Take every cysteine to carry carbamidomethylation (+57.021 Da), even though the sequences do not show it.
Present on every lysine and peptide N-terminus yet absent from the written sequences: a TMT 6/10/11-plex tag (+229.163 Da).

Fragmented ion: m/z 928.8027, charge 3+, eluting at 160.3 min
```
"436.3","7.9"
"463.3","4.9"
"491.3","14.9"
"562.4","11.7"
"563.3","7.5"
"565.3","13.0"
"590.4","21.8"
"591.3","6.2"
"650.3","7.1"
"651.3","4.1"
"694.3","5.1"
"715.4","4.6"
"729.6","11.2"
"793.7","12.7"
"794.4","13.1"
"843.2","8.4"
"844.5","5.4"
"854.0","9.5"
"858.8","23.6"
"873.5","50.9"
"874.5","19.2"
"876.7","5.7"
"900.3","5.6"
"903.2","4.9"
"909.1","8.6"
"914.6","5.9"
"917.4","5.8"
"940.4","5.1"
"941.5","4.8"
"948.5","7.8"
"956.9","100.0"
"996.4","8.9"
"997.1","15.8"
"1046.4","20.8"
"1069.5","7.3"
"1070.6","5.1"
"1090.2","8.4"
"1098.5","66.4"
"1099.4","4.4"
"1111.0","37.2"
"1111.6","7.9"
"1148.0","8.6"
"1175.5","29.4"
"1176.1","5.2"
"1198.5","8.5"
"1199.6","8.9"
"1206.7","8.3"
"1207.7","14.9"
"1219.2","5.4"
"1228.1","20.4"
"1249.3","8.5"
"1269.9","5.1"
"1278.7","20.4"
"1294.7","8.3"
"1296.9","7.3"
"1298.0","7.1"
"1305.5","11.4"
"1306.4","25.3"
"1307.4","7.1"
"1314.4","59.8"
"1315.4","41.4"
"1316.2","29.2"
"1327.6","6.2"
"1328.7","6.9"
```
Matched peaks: 436.3: y3 +FNR, 565.3: y4 +E, 694.3: y5 +E, 940.4: y7 +FV, 1069.5: y8 +E, 1198.5: y9 +E, 1327.6: y10 +E, 843.2: y11²⁺ +K, 956.9: y13²⁺ +IN, 1098.5: y16²⁺ +PAD, 1148.0: y17²⁺ +V, 491.3: b2 +TC, 590.4: b3 +V, 873.5: b6 +PAD, 729.6: b9²⁺ +INK, 794.4: b10²⁺ +E, 858.8: b11²⁺ +E, 996.4: b13²⁺ +EF, 1046.4: b14²⁺ +V, 1111.0: b15²⁺ +E, 1175.5: b16²⁺ +E, 1305.5: b18²⁺ +FN, 463.3: a2, 562.4: a3, 591.3: b3 M+1, 874.5: b6 M+1, 1070.6: y8 M+1
ID: TCVPADINKEEEFVEEFNR
Est. probability: 0.99
Other candidates: nothing close
PTMs: only the fixed ones
Monoisotopic mass: 2783.3842 Da
Precursor error: +0.7 ppm
Intensity explained: 55%
Cleavages seen: 13 of 18
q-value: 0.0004
Species: Homo sapiens
Residues the ladder does not order: T1-C2, P4-D6, I7-N8, F17-N18

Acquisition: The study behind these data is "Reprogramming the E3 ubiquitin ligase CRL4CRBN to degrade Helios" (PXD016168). The sample was taken from Homo sapiens. Sample conditions: run type: fraction series; strain: Jurkat; material: cells; health: T-cell acute lymphoblastic leukemia cell line; time: 4 hours; tmt channels: vehicle (DMSO) x3, ALV1 1 µM, ALV2 1 µM; fraction: 24. The protease here was trypsin. The mass spectrometer used was Orbitrap Fusion Lumos, with CID as the fragmentation method. MS2 resolution: low (0.5 m/z tolerance).